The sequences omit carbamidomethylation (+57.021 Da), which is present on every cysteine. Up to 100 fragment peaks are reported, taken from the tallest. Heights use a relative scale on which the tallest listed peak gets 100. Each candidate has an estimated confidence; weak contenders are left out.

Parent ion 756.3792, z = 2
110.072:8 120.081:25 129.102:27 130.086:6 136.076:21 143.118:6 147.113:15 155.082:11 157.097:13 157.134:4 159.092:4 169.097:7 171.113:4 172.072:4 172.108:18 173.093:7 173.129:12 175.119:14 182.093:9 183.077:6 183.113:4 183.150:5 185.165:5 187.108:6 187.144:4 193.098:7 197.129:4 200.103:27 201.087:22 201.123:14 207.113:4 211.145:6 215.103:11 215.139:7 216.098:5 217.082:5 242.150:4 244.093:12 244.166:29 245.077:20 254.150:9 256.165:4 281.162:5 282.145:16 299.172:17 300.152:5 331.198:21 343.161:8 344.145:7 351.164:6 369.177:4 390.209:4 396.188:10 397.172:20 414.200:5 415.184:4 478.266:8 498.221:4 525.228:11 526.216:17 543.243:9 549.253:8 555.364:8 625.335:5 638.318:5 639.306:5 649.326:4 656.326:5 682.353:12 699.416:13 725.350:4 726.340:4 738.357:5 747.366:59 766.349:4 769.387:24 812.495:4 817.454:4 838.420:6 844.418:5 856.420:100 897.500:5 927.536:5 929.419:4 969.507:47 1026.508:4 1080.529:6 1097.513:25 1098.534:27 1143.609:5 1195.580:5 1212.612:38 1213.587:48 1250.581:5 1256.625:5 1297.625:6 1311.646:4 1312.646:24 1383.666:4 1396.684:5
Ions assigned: 120.08 [F immonium], 129.10 [y1-H2O+], 130.09 [y1-NH3+], 143.12 [AV-CO internal], 147.11 [y1+], 171.11 [AV internal], 172.11 [a2+], 173.13 [IS-CO internal], 182.09 [b2-H2O+], 183.08 [b2-NH3+], 183.11 [IS-H2O internal], 187.11 [VD-CO internal], 200.10 [b2+], 201.12 [IS internal], 215.10 [VD internal], 217.08 [DQ(+0.98)-CO internal], 244.17 [y2+], 245.08 [DQ(+0.98) internal], 281.16 [b3-H2O+], 282.15 [b3-NH3+], 299.17 [b3+], 331.20 [y3+], 344.15 [VDQ(+0.98) internal], 396.19 [b4-H2O+], 397.17 [b4-NH3+], 414.20 [b4+], 415.18 [AVDQ(+0.98) internal], 478.27 [y4+], 525.23 [b5-H2O+], 526.22 [b5-NH3+], 543.24 [b5+], 625.34 [y5+], 638.32 [b6-H2O+], 639.31 [b6-NH3+], 656.33 [b6+], 682.35 [y6+], 725.35 [b7-H2O+], 747.37 [p-H2O++], 769.39 [y7+], 856.42 [y8+], 969.51 [y9+], 1080.53 [y10-H2O+], 1250.58 [b12-H2O+], 1312.65 [y12+]
ID: QAVDQ(+0.98)ISSGFFSPK (prob. 0.99)
Modified residues: deamidation on Q5
Formula: C68H102N16O23
Bond coverage: 12 of 13
Protein: Glycogen phosphorylase, brain form (PYGB, P11216)
Location: 741-754
Taxon: Homo sapiens
Neutral mass: 1510.744 Da
Order not fixed by the main ion series: Q1-A2

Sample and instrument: Taxon: Homo sapiens. Recorded for this sample: material: glioblastoma cell line cells. The technique used to fragment the peptides was HCD.